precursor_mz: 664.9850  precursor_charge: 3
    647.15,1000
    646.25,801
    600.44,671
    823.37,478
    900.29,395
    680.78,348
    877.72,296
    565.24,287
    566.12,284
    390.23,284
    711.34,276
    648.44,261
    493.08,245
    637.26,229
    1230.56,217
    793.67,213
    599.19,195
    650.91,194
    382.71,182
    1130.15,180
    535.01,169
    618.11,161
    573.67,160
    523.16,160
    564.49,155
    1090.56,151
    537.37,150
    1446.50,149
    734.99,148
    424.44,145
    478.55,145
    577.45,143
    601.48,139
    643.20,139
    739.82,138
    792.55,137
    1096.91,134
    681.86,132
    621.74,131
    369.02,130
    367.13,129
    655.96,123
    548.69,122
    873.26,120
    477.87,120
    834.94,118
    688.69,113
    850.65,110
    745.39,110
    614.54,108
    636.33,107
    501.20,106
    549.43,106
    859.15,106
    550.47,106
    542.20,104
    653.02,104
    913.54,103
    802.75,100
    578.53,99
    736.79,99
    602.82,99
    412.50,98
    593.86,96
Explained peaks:
y3 +NEK 390.23
y8 900.29
y12(2+) 680.78
y15(2+) +PGM 823.37
b15(2+) 802.75
y5-H2O 542.20
Peptide: ESMPGMMDTILNLGLNEK 0.60
Neutral mass: 1991.933 Da

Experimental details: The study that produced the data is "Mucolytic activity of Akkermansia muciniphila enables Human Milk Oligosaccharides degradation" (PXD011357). The sample originates from Akkermansia muciniphila ATCC BAA-835. The protein sample was treated with trypsin for digestion. Run on LTQ Orbitrap, fragmented with CID. Fragment tolerance: 0.5 m/z.